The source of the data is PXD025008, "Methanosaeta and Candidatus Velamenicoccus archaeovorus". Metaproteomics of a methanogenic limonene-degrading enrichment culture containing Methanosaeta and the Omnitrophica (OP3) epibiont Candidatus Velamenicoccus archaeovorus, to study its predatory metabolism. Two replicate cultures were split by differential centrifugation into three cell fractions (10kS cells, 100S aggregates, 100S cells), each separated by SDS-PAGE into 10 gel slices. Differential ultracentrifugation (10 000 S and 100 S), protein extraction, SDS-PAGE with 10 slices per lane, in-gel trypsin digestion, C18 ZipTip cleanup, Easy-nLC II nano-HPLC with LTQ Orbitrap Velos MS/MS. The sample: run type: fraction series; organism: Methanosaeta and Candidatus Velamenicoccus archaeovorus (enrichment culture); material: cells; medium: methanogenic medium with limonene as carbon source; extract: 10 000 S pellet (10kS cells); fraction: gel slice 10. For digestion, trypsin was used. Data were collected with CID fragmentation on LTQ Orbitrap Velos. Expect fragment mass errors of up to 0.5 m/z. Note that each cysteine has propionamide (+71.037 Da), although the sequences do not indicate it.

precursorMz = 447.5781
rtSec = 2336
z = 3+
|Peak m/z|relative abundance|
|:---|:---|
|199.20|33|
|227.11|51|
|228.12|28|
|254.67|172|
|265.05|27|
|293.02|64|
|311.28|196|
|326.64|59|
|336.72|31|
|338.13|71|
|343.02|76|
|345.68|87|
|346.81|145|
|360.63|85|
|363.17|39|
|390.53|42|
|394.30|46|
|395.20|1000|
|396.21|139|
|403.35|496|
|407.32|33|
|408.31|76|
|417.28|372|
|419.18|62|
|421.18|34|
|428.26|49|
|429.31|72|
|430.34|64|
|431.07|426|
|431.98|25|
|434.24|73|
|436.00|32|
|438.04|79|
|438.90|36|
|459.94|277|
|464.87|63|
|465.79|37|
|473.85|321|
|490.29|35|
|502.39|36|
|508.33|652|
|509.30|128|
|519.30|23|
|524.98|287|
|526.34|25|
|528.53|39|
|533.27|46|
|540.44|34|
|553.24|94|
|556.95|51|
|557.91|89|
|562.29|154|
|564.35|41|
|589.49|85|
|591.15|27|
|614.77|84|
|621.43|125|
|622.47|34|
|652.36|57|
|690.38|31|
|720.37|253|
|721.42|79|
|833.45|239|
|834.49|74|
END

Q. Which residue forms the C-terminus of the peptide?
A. R = arginine.

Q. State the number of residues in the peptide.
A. The peptide has 11 residues.

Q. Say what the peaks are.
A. 254.67 -> y4(2+), 311.28 -> y5(2+), 338.13 -> y2, 360.63 -> b6(2+), 395.20 -> y3, 417.28 -> b7(2+), 421.18 -> b3, 473.85 -> b8(2+), 490.29 -> y4-H2O, 502.39 -> b9(2+), 508.33 -> y4, 509.30 -> y4 13C, 524.98 -> y9(2+), 533.27 -> b4-NH3, 589.49 -> y10(2+), 621.43 -> y5, 622.47 -> y5 13C, 720.37 -> b6, 721.42 -> b6 13C, 833.45 -> b7, 834.49 -> b7 13C

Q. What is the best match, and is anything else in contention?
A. {"YEKEGILLGYR": "99%"}

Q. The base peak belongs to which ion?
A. You are looking at y3 at m/z 395.20, which corresponds to the last 3 residues (GYR), charge 1+.

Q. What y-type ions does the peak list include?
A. y2, y3, y4, y5, y9 and y10.

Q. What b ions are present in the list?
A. b3, b6, b7, b8 and b9.